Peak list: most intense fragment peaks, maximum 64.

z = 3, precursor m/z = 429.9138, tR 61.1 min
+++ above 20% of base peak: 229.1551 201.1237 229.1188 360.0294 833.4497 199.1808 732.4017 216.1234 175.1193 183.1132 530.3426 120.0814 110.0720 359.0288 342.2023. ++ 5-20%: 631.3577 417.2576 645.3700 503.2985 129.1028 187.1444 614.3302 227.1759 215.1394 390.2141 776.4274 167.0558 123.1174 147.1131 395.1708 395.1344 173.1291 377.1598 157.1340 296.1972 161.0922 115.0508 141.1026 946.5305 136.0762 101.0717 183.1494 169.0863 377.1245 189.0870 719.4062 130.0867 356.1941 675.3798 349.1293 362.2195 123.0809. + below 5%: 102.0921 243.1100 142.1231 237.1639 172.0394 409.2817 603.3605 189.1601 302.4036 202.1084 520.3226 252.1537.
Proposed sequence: LDLITSDLK(gg)R [99%]
Theoretical neutral mass: 1286.7194 Da; Precursor error: +0.1 ppm; Share of listed intensity explained: 32%; Cleavages seen: 8 of 9; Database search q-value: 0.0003; Protein's organism: Homo sapiens
Peak identities:
  175.1193 y1+
  201.1237 a2+
  229.1188 b2+
  342.2023 b3+
  417.2576 y2+
  530.3426 y3+
  645.3700 y4+
  732.4017 y5+
  833.4497 y6+
  946.5305 y7+

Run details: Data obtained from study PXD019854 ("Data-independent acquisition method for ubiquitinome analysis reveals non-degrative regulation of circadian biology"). Species: Homo sapiens. The sample: strain: U2OS; material: cells; treatment: MG132 (proteasome inhibitor); dose: 10 µM; time: 4 h; medium: DMEM with 10% fetal bovine serum; extract: diGly (K-ε-GG) antibody enrichment; fraction: pool P2. Digestion was done with trypsin. Precursors were fragmented using HCD; instrument: Q Exactive.